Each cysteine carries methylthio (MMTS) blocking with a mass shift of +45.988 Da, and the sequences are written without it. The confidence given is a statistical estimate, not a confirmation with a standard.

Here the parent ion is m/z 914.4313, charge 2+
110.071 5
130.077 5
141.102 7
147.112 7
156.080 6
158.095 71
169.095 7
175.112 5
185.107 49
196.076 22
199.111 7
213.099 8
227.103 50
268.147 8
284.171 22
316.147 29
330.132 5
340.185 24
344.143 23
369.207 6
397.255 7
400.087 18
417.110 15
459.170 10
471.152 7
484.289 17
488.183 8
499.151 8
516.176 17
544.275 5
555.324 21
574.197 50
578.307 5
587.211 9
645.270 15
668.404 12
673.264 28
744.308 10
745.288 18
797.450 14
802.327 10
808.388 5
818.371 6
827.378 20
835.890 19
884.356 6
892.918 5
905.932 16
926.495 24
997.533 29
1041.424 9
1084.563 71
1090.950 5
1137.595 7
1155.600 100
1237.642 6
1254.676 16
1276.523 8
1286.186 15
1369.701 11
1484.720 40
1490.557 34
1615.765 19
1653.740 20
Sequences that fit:
1) [Delta:H(2)C(2)]-WMDDVASAEEIASLHK: medium
Observed mass: 1826.848 Da
Annotation: 110.071 imm(H); 147.112 y1; 185.107 a1; 213.099 b1; 284.171 y2; 316.147 a2; 330.132 DDV internal; 344.143 b2; 397.255 y3; 459.170 b3; 484.289 y4; 555.324 y5; 574.197 b4; 578.307 y11++; 645.270 a5; 668.404 y6; 673.264 b5; 744.308 b6; 797.450 y7; 808.388 y15++; 884.356 b8-H2O; 926.495 y8; 997.533 y9; 1084.563 y10; 1137.595 y11-H2O; 1155.600 y11; 1237.642 y12-NH3; 1254.676 y12; 1369.701 y13; 1484.720 y14; 1615.765 y15

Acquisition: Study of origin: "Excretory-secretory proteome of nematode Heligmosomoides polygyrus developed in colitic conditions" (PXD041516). The sample under study is from Heligmosomoides polygyrus bakeri. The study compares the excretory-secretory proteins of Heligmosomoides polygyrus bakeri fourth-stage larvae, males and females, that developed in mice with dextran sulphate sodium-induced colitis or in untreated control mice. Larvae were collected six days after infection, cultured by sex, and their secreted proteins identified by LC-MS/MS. Sample details: material: excretory-secretory products; time: L4 stage (6 days post infection). Digestion: trypsin. The data come from LTQ Orbitrap Elite.